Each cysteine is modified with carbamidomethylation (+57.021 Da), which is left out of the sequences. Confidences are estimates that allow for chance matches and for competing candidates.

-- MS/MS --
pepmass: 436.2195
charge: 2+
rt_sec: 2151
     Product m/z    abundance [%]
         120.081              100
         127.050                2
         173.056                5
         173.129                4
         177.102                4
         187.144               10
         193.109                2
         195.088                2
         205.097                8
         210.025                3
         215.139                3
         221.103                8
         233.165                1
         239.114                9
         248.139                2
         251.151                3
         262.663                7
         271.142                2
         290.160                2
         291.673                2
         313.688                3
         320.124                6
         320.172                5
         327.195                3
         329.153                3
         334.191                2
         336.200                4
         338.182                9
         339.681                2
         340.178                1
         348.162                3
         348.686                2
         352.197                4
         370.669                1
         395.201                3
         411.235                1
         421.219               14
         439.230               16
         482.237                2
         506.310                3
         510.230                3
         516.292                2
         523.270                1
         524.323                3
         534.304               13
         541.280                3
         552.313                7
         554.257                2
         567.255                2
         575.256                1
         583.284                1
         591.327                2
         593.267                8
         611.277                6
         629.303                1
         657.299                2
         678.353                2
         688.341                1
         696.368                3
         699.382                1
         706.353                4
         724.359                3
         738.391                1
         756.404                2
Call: unidentified
Observed mass: 870.424 Da

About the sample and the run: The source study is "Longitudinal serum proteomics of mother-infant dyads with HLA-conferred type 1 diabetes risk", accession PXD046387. The sample was obtained from Homo sapiens. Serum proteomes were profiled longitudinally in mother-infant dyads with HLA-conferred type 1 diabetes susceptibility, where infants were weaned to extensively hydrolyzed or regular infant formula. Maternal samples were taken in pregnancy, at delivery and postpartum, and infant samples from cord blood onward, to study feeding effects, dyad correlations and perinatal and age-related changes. Sample conditions: material: serum; clinical group: HLA-conferred type 1 diabetes risk; time: time of delivery. Proteins were cut into peptides with trypsin. Precursors were fragmented using HCD; instrument: Q Exactive HF.